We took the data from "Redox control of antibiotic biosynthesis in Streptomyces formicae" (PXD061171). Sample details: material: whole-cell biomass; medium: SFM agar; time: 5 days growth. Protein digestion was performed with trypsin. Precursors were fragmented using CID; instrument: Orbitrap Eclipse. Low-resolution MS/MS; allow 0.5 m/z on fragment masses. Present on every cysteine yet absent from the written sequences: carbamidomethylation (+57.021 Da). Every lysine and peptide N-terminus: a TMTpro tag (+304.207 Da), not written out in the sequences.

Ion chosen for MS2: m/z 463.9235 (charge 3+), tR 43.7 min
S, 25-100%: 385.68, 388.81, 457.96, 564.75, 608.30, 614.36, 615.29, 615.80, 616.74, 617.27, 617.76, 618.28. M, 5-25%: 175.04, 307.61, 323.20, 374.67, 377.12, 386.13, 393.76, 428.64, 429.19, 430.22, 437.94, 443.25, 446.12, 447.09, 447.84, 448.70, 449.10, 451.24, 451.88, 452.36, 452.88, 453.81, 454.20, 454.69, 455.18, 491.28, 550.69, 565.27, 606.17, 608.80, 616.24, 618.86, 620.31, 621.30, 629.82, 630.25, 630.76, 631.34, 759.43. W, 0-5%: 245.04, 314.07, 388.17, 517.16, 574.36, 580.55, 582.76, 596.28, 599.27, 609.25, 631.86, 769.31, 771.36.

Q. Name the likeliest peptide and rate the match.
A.
  WERPSPASR [99%]

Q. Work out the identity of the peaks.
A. y1 = 175.04, y6^2 = 307.61, y7^2 = 385.68, b3^2 = 388.81, precursor-H2O^3 = 457.96, b1 = 491.28, y5 = 517.16, b7^2 = 564.75, b8^2 = 608.30, y6 = 614.36, b2 = 620.31, b2 13C = 621.30, b3-NH3 = 759.43

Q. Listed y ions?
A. y1, y5, y6 and y7.

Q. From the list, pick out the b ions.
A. b1, b2, b3, b7 and b8.

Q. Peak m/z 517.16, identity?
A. The peak at m/z 517.16 belongs to y5, i.e. the last 5 residues (SPASR), charge 1+.

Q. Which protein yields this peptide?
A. Putative DNA-binding protein (KY5_3644, A0A291QAL0), residues 472 to 480.